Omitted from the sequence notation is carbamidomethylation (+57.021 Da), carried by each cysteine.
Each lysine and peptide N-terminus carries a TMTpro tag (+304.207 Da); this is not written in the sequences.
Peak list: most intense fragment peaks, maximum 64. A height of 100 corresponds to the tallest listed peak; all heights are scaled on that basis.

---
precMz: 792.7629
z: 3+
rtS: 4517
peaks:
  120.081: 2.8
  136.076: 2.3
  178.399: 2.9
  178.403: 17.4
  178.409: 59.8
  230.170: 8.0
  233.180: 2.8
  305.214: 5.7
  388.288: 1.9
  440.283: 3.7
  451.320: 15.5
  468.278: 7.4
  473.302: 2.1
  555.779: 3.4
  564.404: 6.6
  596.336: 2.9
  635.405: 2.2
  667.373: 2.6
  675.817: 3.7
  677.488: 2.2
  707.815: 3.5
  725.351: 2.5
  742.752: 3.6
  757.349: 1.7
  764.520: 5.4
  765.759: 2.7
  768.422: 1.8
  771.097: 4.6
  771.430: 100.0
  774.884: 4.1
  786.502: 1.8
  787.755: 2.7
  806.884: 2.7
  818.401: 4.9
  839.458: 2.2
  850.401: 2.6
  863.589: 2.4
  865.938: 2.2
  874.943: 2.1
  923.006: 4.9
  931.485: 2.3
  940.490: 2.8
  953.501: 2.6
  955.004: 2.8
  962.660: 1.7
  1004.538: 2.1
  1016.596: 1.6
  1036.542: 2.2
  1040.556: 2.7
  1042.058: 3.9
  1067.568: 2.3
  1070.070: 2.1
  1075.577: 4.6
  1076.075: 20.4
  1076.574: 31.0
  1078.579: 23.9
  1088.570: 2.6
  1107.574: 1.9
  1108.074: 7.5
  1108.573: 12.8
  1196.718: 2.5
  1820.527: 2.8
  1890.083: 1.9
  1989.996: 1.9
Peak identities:
* 136.076 = Imm-Y
* 305.214 = intact tag
* 440.283 = a1
* 451.320 = y1
* 468.278 = b1
* 564.404 = y2
* 596.336 = b3
* 667.373 = b4
* 677.488 = y3
* 764.520 = y4
* 768.422 = b5
* 771.430 = precursor-64^3
* 839.458 = b6
* 863.589 = y5
* 923.006 = y15-64^2
* 953.501 = b7
* 955.004 = y15^2
* 962.660 = y6
* 1196.718 = y8-64
Candidate sequences:
  YGAATANYM[Oxidation]EVVSLLK + a sodium ion in place of a proton (+21.982 Da) (site open) | uncertain
Precursor neutral mass: 2375.267 Da

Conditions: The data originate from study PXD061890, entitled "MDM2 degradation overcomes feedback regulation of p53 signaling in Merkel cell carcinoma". Derived from Homo sapiens. Cleaved with trypsin. Fragmentation by HCD; spectra measured on Orbitrap Fusion Lumos.